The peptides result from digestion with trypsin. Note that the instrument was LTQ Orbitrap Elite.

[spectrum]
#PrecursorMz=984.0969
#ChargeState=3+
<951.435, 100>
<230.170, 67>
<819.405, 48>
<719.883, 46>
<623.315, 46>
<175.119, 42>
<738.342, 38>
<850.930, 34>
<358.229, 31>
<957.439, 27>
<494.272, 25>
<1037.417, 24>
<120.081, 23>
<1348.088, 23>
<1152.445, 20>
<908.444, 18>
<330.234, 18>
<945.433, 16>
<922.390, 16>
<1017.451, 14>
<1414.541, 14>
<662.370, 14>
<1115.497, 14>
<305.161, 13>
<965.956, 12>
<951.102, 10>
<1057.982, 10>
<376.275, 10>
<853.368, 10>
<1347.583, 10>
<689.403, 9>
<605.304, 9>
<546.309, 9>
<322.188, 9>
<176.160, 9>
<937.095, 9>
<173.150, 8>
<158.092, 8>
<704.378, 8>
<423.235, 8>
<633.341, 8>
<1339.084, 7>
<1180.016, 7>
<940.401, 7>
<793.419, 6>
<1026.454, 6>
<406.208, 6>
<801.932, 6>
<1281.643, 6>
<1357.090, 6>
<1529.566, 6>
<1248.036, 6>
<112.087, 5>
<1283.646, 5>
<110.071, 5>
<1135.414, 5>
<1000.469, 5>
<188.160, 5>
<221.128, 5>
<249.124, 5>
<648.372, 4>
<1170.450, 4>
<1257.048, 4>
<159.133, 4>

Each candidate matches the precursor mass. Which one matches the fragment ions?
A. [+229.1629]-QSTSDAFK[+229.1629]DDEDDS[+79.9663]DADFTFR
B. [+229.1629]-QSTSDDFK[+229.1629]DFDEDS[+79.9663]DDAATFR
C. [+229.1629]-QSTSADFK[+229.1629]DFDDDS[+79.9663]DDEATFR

Option C.

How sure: 0.99
Peak identities:
y1	175.119
y2	322.188
y3	423.235
y4	494.272
y5	623.315
y6	738.342
y7	853.368
b1	358.229
b3	546.309
b4	633.341
b5	704.378
b6	819.405
b8^2	662.370
b9^2	719.883
b10^2	793.419
b11^2	850.930
b12^2	908.444
b13^2	965.956
y1-NH3	158.092
y2-NH3	305.161
y3-NH3	406.208
y5-H2O	605.304
y8-H3PO4	922.390
y9-H3PO4	1037.417
y10-H3PO4	1152.445
y12-H3PO4	1414.541
y13-H3PO4	1529.566
y15-H3PO4^2	1017.451
y20-H3PO4^2	1248.036
b13-NH3^2	957.439
b14-H3PO4^2	1000.469
b15-H3PO4^2	1057.982
b16-H3PO4^2	1115.497
b17-H3PO4^2	1180.016
a1	330.234
precursor-H3PO4^3	951.435
internal TF-CO	221.128
internal TF	249.124
R-NH3 immonium	112.087
F immonium	120.081
whole tag	230.170